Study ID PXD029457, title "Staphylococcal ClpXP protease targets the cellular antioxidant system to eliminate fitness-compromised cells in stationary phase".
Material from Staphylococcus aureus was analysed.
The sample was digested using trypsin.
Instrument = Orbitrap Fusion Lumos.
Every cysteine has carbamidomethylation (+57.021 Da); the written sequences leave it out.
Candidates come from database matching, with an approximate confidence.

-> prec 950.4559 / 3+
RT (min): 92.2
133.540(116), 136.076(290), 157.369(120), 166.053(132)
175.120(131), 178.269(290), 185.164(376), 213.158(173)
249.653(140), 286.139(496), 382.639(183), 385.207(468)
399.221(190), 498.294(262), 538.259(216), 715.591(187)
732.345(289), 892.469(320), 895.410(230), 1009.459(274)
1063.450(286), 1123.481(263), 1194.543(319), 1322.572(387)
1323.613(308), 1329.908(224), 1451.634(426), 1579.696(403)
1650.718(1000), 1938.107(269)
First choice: VLGDIIICTDVAQEQANNYGHSFER
Match confidence: 0.99
Monoisotopic mass: 2848.3450 Da
Share of listed intensity explained: 72%
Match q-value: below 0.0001
Organism: Staphylococcus aureus
Residues the ladder does not order: V1-L2, G3-D4, C8-V11, G20-H21, S22-E24
Assignments:
133.540(116) "?", 136.076(290) "imm. Y", 157.369(120) "?", 166.053(132) "?"
175.120(131) "y1", 178.269(290) "?", 185.164(376) "a2", 213.158(173) "b2"
249.653(140) "?", 286.139(496) "internal LGD", 382.639(183) "?", 385.207(468) "b4"
399.221(190) "?", 498.294(262) "b5", 538.259(216) "y4", 715.591(187) "?"
732.345(289) "y6", 892.469(320) "?", 895.410(230) "y7", 1009.459(274) "y8"
1063.450(286) "y18(2+)", 1123.481(263) "y9", 1194.543(319) "y10", 1322.572(387) "y11"
1323.613(308) "?", 1329.908(224) "?", 1451.634(426) "y12", 1579.696(403) "y13"
1650.718(1000) "y14", 1938.107(269) "?"